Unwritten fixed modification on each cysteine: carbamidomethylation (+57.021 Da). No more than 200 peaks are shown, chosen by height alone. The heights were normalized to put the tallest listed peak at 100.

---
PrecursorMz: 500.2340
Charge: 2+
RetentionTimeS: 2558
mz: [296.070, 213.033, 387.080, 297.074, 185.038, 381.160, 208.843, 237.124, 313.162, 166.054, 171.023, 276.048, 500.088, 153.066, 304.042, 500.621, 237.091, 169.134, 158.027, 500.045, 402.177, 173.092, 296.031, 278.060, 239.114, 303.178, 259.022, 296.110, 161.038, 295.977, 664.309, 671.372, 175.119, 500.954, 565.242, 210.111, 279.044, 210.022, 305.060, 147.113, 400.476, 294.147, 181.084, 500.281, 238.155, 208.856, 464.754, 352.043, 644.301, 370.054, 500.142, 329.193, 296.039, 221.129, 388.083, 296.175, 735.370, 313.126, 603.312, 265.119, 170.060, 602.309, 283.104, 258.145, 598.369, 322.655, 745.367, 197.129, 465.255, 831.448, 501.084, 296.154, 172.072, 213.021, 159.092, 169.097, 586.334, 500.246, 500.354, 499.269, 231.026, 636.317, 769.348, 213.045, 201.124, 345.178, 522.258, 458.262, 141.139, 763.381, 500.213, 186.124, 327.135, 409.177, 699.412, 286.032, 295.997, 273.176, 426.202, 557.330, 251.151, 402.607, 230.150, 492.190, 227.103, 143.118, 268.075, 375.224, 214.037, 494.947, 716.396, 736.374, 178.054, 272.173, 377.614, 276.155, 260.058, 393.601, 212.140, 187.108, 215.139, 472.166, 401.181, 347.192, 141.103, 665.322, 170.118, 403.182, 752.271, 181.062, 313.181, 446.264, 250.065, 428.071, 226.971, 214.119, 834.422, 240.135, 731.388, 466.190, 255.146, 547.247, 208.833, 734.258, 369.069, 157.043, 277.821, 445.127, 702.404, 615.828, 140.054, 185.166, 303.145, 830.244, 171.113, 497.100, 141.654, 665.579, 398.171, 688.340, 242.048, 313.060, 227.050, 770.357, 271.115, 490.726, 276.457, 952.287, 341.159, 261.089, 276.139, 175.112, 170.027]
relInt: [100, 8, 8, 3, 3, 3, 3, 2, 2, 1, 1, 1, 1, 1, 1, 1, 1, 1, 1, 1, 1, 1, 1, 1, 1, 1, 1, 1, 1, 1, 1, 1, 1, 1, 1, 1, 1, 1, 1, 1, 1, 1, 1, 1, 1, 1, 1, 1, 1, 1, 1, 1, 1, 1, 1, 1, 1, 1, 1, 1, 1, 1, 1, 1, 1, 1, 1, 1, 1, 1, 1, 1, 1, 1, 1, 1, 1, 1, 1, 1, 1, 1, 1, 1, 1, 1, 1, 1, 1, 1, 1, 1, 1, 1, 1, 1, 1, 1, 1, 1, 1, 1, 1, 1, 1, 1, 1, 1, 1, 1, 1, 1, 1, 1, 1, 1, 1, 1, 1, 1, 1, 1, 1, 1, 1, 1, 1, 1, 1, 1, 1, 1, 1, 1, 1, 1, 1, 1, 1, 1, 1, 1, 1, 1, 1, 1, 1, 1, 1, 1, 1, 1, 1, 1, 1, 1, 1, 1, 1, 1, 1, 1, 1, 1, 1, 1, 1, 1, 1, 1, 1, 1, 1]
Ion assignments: 166.054 y1, 237.091 y2, 239.114 b2, 402.177 b3, 565.242 b4, 664.309 b5, 763.381 b6, 834.422 b7, 173.092 y2-CH4SO, 745.367 b6-H2O, 636.317 a5, 403.182 b3 isotope
Assignment: THYYVVAM[+15.9949], unlikely
Neutral mass: 998.453 Da

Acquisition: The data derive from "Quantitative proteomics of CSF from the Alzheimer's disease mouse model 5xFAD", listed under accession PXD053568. organism=Mus musculus. The sample: material: cerebrospinal fluid. Proteins were cut into peptides with trypsin. Instrument and fragmentation method: Q Exactive HF, HCD.